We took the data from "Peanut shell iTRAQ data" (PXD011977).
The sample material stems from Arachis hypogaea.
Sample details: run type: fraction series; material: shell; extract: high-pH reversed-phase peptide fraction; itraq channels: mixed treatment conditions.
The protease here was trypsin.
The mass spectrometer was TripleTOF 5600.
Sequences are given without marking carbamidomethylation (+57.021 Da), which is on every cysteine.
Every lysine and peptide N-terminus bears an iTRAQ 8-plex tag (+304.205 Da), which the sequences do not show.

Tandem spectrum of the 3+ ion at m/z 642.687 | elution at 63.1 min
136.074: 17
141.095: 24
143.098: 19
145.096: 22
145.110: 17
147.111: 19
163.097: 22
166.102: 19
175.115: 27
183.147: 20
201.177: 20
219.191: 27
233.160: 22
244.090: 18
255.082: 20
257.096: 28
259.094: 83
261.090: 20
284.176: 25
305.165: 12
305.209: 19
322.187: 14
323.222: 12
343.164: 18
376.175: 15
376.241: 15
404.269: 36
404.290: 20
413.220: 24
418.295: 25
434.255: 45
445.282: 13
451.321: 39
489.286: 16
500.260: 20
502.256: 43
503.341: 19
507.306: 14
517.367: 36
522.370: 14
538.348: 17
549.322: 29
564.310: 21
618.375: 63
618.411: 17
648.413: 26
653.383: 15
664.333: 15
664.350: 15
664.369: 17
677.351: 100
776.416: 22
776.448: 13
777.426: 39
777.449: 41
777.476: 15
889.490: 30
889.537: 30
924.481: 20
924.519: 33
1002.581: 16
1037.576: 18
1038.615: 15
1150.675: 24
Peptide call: EQDVLLFIDNIFR (confidence 0.99)
Mods: only the fixed ones; Theoretical neutral mass: 1925.0565 Da; Intensity explained: 25%; Bond coverage: 9 of 12; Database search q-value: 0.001; Specificity: one end was not made by the enzyme
Assigned peaks:
- b3, 677.351
- b1, 434.255
- y6, 777.426
- b5, 889.490
- y4, 549.322
- y9, 1150.675
- b4, 776.416
- y7, 924.481
- y8, 1037.576
- int(QDV), 343.164
- b6, 1002.581
- y5, 664.333
- y2, 322.187
- y2-NH3, 305.165